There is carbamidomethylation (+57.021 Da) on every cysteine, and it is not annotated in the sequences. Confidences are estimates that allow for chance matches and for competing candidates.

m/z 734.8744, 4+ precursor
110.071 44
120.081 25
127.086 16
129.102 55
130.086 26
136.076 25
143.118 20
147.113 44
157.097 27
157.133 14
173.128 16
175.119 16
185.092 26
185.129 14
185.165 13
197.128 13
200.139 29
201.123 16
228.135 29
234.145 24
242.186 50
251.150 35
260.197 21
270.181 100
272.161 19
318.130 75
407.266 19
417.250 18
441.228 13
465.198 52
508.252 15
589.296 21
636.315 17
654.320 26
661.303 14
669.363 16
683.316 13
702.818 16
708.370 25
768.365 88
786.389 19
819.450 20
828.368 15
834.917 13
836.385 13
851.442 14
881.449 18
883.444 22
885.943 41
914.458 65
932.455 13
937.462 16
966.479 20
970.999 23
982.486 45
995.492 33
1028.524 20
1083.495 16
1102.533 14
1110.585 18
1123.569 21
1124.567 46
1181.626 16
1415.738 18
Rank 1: LHSTSQNINLGPSGNPHAKPTDFDFLK as its M+1 isotope 0.90
Modifications: none
Molecular formula: C130H199N37O41
Monoisotopic mass: 2934.4624 Da
Explained intensity: 53%
Neutral mass: 2935.468 Da (M+1 peak)
Peak labels:
mz,ion
110.071,Imm-H
120.081,Imm-F
129.102,y1-H2O
130.086,y1-NH3
147.113,y1
157.097,int PS-CO
185.092,int PS
200.139,int AK
228.135,int NI
242.186,y2-H2O
251.150,b2
260.197,y2
407.266,y3
441.228,b8(2+)
508.252,b5-H2O
636.315,b6-H2O
654.320,b6
669.363,y5
708.370,y12(2+)
768.365,b7
881.449,b8
885.943,y16(2+)
914.458,y17(2+)
970.999,y18(2+)
982.486,y8
995.492,b9
1110.585,y9
1181.626,y10
1415.738,y12

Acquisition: This one is from Homo sapiens. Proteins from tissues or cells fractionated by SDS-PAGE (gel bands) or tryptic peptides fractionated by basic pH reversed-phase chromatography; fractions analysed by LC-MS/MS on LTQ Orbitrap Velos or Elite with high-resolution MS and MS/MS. Sample details: clinical group: histologically normal; time: adult; material: natural killer cells; extract: SDS-PAGE gel protein fractionation; method: gel fractionation, LTQ Orbitrap Elite; fraction: 13. Protein digestion was performed with trypsin. Fragmentation was done with HCD.